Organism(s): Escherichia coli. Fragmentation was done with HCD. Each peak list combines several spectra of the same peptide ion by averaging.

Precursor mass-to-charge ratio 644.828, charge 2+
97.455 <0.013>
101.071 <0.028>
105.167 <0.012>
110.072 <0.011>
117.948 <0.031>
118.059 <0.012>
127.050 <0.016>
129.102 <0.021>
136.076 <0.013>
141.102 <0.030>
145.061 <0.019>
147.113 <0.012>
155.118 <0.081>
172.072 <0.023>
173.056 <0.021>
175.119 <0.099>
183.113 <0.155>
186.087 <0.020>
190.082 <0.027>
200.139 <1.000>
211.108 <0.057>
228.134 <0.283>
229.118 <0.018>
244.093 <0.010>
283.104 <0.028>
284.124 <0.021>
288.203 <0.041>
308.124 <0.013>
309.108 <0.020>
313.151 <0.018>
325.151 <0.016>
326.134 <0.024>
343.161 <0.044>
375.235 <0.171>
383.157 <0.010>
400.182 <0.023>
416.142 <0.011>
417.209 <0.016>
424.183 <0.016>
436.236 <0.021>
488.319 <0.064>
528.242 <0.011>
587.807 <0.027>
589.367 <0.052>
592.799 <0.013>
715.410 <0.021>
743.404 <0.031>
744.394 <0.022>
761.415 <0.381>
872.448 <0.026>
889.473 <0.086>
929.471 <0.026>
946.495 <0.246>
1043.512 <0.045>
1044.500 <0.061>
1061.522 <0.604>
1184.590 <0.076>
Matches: {"NLN[Deamidated]GQN[Deamidated]GTISLR": 0.99}
PTMs: deamidation on N3 and deamidation on N6; Elemental formula: C52H89N17O21; Explained intensity: 84%; Protein: Antigen 43 (flu, P39180); Protein positions: 603-614; Taxon: Escherichia coli
Ions assigned: immonium Q = 101.071; internal N[Deamidated]G-CO = 145.061; internal N[Deamidated]G = 173.056; y1 = 175.119; internal GQ = 186.087; a2 = 200.139; b2-NH3 = 211.108; b2 = 228.134; internal LN[Deamidated] = 229.118; internal QN[Deamidated] = 244.093; y2 = 288.203; b3-H2O = 325.151; b3-NH3 = 326.134; b3 = 343.161; y3 = 375.235; b4-NH3 = 383.157; b4 = 400.182; internal N[Deamidated]GQN[Deamidated] = 416.142; y8-H2O++ = 436.236; y4 = 488.319; b5 = 528.242; y11++ = 587.807; y5 = 589.367; y7-H2O = 743.404; y7-NH3 = 744.394; y7 = 761.415; y8-NH3 = 872.448; y8 = 889.473; y9-NH3 = 929.471; y9 = 946.495; y10-H2O = 1043.512; y10-NH3 = 1044.500; y10 = 1061.522